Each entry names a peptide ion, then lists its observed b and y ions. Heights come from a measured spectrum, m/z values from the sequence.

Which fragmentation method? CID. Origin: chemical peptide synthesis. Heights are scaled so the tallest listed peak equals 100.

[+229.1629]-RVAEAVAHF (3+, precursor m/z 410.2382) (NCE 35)
166.086 5 y1
303.145 3 y2
343.213 3 b4^2+
378.732 2 b5^2+
428.266 13 b6^2+
463.785 100 b7^2+
532.314 16 b8^2+
926.562 3 b7

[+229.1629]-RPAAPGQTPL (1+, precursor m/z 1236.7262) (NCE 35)
386.271 27 b1
483.324 3 b2
554.361 14 b3
612.335 47 y6
625.398 30 b4
683.372 11 y7
722.451 2 b5
754.409 1 y8
779.473 24 b6
851.462 41 y9
907.531 28 b7
1008.579 39 b8
1105.632 100 b9

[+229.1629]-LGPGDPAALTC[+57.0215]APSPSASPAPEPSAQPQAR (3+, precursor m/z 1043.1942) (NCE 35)
343.254 5 b1
400.276 2 b2
427.728 8 y8^2+
471.267 41 y4
492.249 1 y9^2+
497.328 1 b3
540.775 11 y10^2+
554.350 5 b4
576.294 5 y11^2+
599.326 18 y5
624.820 41 y12^2+
668.336 28 y13^2+
669.377 37 b5
670.363 22 y6
703.855 5 y14^2+
747.371 3 y15^2+
757.395 6 y7
766.430 3 b6
795.897 92 y16^2+
837.467 19 b7
839.413 9 y17^2+
854.448 98 y8
887.940 100 y18^2+
908.504 31 b8
923.458 38 y19^2+
983.490 13 y9
1003.473 29 y20^2+
1021.588 49 b9
1053.997 2 y21^2+
1080.543 56 y10
1110.539 6 y22^2+
1122.636 17 b10
1146.058 3 y23^2+
1151.580 9 y11
1181.576 2 y24^2+
1230.103 7 y25^2+
1248.633 45 y12
1282.666 24 b11
1287.616 4 y26^2+
1316.127 3 y27^2+
1335.665 22 y13
1353.703 70 b12
1364.653 2 y28^2+
1393.164 4 y29^2+
1406.702 4 y14
1450.756 3 b13
1493.734 3 y15
1537.788 31 b14
1590.787 7 y16
1677.819 1 y17
1721.873 2 b16
1774.872 8 y18
1792.910 8 b17
1845.909 2 y19
1879.942 11 b18

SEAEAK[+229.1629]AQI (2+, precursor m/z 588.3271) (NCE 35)
217.082 4 b2
260.160 6 y2
288.119 7 b3
331.198 9 y3
344.731 2 y4^2+
380.250 2 y5^2+
417.162 10 b4
423.232 16 b6^2+
444.771 9 y6^2+
458.750 24 b7^2+
480.290 24 y7^2+
488.199 12 b5
522.780 100 b8^2+
544.811 17 y8^2+
688.456 15 y4
759.493 14 y5
845.457 33 b6
888.535 3 y6
916.494 30 b7
959.572 3 y7

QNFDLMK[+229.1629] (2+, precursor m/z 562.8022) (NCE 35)
243.109 4 b2
376.276 100 y1
390.177 7 b3
441.751 7 y5^2+
498.773 3 y6^2+
505.204 6 b4
507.316 85 y2
618.288 15 b5
620.400 17 y3
735.427 19 y4
749.329 10 b6
882.496 11 y5
996.539 2 y6

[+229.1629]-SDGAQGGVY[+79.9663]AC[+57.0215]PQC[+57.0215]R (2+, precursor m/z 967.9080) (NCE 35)
317.202 13 b1
335.150 7 y2
432.229 100 b2
463.208 4 y3
489.251 12 b3
517.683 3 y7^2+
560.288 71 b4
567.217 10 y8^2+
624.238 12 y10^2+
688.346 47 b5
720.292 36 y5
723.786 7 y12^2+
745.368 26 b6
752.297 8 y13^2+
791.329 25 y6
802.389 21 b7
901.458 44 b8
1034.358 34 y7
1133.427 9 y8
1144.487 19 b9
1190.448 25 y9
1215.524 15 b10
1247.470 49 y10
1375.555 34 b11
1446.565 6 y12
1472.608 2 b12
1503.587 78 y13
1600.666 10 b13
1618.614 5 y14
1760.697 8 b14

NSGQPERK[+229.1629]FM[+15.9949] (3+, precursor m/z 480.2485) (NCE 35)
166.053 3 y1
202.082 6 b2
259.104 3 b3
313.122 2 y2
335.693 1 y3^2+
387.162 10 b4
413.744 4 y4^2+
526.792 100 y6^2+
563.812 3 b8^2+
590.821 12 y7^2+
613.258 3 b6
619.332 64 y8^2+
637.346 8 b9^2+
662.848 11 y9^2+
670.380 2 y3